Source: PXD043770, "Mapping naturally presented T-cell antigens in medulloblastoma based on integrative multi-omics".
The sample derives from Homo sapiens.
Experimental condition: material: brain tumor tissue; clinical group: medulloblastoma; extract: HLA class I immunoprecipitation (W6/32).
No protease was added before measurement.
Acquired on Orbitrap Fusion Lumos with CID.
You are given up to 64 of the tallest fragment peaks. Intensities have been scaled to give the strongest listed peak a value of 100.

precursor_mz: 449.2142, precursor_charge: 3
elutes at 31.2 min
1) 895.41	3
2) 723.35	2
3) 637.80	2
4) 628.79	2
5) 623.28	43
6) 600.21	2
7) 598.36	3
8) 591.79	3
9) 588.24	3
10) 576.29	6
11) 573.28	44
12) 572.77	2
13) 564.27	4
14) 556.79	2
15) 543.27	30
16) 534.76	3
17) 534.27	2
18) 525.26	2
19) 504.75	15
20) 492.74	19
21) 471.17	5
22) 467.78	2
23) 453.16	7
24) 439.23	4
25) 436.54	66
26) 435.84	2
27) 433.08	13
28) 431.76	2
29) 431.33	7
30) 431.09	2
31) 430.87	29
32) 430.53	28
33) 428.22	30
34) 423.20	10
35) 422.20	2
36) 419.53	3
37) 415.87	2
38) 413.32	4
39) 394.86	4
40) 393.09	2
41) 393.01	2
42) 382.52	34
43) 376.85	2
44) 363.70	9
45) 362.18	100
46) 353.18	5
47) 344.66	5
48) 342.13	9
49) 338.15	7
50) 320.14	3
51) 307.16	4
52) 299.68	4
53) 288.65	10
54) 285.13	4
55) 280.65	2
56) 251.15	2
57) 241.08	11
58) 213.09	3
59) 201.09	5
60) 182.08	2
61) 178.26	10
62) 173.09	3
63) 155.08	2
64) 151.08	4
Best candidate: AEHLGDFHRTY
Estimated confidence: almost certain
Competing matches: none
Molecular formula: C60H84N18O18 | Theoretical neutral mass: 1344.6211 Da | Precursor error: -0.2 ppm | Cleavages seen: 8 of 10 | Source protein: Proteasome inhibitor PI31 subunit (PSMF1, Q92530) | Location: 114-124 | Measured neutral mass: 1344.621 Da | Residues the ladder does not order: G5-D6, R9-T10
Labelled peaks: 182.08 [y1], 439.23 [y3], 576.29 [y4], 288.65 [y4^2], 723.35 [y5], 362.18 [y5^2], 895.41 [y7], 504.75 [y8^2], 573.28 [y9^2], 382.52 [y9^3], 637.80 [y10^2], 201.09 [b2], 338.15 [b3], 623.28 [b6], 422.20 [y3-NH3], 353.18 [y5-H2O^2], 564.27 [y9-H2O^2], 628.79 [y10-H2O^2], 320.14 [b3-H2O], 173.09 [a2], 423.20 [int. HLGD]